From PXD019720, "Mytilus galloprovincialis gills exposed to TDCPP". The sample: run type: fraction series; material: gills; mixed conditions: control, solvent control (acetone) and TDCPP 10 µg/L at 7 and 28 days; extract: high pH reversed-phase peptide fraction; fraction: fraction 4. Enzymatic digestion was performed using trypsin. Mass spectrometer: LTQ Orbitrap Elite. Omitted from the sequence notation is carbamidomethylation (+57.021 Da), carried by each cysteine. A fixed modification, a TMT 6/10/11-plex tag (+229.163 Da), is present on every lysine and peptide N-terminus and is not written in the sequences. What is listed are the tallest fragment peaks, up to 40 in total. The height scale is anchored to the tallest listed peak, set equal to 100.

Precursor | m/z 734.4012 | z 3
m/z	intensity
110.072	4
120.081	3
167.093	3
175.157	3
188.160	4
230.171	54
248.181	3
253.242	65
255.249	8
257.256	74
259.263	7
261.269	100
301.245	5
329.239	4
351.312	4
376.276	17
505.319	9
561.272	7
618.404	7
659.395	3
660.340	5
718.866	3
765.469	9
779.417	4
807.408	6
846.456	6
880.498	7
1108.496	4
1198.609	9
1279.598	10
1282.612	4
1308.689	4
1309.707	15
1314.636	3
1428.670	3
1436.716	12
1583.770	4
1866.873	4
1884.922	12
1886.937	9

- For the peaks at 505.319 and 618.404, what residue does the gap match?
  The step is 113.085; leucine or isoleucine (L/I) has residue mass 113.084 and matches it.

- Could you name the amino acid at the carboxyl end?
  Lysine, symbol K.

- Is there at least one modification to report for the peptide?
  Nope.

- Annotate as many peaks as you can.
  F immonium: 120.081
cleaved tag: 230.171
a1: 301.245
b1: 329.239
y1: 376.276
y2: 505.319
y3: 618.404
b10++: 718.866
y4: 765.469
y5: 880.498
y9: 1198.609
y11: 1428.670
b10: 1436.716

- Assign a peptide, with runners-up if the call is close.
  VSKDDSGSSDFIEK
Match probability: 0.99

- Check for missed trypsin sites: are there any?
  1: after K3.

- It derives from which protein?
  Sorting nexin-2 (MGAL_10B019760, A0A8B6DEG7), residues 227 to 240.

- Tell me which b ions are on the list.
  b1 and b10.

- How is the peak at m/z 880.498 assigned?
  At m/z 880.498 the ion is y5, which denotes the last 5 residues (DFIEK), charge 1+.